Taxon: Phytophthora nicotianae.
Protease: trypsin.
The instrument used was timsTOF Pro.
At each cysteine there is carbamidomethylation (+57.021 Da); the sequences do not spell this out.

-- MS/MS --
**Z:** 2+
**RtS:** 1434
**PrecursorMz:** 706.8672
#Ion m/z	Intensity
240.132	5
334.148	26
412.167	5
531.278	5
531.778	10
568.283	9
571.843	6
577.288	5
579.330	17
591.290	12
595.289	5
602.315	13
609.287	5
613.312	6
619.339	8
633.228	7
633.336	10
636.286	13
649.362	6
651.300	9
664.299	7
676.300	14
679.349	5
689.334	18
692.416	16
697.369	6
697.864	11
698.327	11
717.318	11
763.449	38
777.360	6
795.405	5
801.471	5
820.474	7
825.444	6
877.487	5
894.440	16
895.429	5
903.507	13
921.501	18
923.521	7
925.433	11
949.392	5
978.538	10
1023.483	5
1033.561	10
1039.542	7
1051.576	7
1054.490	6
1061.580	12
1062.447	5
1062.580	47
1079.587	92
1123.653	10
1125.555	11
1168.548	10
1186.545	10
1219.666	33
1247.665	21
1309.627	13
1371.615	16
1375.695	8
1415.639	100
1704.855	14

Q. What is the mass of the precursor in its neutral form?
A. Result 1411.720 Da; calc: (m/z − 1.00728) × 2.

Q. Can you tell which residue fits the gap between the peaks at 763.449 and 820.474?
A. Difference 57.025, in line with glycine (G) (residue mass 57.021).

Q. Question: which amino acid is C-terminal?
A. Glutamate, i.e. E.

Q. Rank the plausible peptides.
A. IITNHIAGTGTWE 99%

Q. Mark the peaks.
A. 531.78 = b11-NH3^2, 579.33 = b5, 633.34 = b12^2, 692.42 = b6, 697.86 = parent-H2O^2, 763.45 = b7, 820.47 = b8, 903.51 = b9-H2O, 921.50 = b9, 978.54 = b10, 1061.58 = b11-H2O, 1079.59 = b11, 1168.55 = y11-H2O, 1186.55 = y11, 1247.67 = b12-H2O

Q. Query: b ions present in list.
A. b5, b6, b7, b8, b9, b10, b11 and b12.

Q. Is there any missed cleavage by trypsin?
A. Zero.